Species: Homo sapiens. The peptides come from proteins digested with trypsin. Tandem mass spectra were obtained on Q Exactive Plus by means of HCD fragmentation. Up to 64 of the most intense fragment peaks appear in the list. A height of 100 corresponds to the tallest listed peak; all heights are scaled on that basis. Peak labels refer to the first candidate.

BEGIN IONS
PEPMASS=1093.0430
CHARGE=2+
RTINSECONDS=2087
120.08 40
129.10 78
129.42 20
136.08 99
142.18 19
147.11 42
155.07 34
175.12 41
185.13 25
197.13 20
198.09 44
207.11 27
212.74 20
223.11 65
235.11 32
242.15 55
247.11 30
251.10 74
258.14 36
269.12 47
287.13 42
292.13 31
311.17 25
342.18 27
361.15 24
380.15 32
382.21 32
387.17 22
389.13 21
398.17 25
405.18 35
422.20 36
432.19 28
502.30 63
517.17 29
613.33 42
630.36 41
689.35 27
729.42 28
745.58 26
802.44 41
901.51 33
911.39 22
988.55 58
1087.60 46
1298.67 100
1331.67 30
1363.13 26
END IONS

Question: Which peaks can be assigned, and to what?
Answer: y1-18 (129.10), Y immonium (136.08), y1 (147.11), a2 (207.11), b2 (235.11), y2-17 (258.14), int AGSA (287.13), b3 (292.13), int VQN (342.18), b4-18 (361.15), b5-18 (432.19), y4 (502.30), y5-17 (613.33), y5 (630.36), y6 (729.42), y8 (901.51), y9 (988.55), y12 (1331.67)

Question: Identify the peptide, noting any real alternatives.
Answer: YAGSALQYEDVSTAVQNLQK (0.99)

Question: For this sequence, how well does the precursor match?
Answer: Error in ppm: +0.7 (calculated m/z 1093.0422).

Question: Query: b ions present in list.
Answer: b2 and b3.

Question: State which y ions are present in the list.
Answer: y1, y4, y5, y6, y8, y9 and y12.